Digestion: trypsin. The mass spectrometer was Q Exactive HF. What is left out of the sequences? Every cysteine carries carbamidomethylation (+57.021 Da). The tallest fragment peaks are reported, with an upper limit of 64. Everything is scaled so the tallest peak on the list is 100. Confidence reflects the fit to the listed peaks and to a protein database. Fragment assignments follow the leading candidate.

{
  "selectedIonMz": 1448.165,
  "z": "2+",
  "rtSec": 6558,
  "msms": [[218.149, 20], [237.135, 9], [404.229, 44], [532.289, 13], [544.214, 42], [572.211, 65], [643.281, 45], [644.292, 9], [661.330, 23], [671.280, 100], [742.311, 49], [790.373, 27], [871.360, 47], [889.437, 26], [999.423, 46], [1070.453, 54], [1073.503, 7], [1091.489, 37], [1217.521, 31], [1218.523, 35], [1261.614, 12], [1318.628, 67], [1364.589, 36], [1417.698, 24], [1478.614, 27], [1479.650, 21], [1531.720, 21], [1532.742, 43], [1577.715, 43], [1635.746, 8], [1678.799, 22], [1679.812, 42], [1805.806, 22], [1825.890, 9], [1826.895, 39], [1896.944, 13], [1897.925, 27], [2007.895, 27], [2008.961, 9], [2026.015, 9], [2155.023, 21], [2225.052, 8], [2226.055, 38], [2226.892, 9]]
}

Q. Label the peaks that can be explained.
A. y2 218.149 | y3 404.229 | y4 532.289 | y5 661.330 | y6 790.373 | y7 889.437 | y9 1091.489 | y11 1261.614 | y12 1318.628 | y13 1417.698 | y14 1531.720 | y15 1678.799 | y16 1825.890 | y20 2225.052 | b5 572.211 | b6 671.280 | b7 742.311 | b8 871.360 | b9 999.423 | b10 1070.453 | b11 1217.521 | b12 1364.589 | b13 1478.614 | b14 1577.715 | y9-H2O 1073.503 | a5 544.214 | a6 643.281 | int(HV) 237.135 | b11 iso1 1218.523 | y15 iso1 1679.812

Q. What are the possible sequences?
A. GDFDHVAEQAFFNVGGISDVEEQWAK
Conf.: secure, 99%

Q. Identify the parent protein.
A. F0F1 ATP synthase subunit beta (atpD, A0ACD4B2A3, Microbacterium maritypicum), residues 453 to 478.

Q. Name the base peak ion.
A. The peak at m/z 671.280 is b6: the first 6 residues (GDFDHV), charge 1+.

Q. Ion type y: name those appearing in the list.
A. y2, y3, y4, y5, y6, y7, y9, y11, y12, y13, y14, y15, y16 and y20.

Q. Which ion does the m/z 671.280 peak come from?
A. It is b6 at m/z 671.280: the first 6 residues (GDFDHV), charge 1+.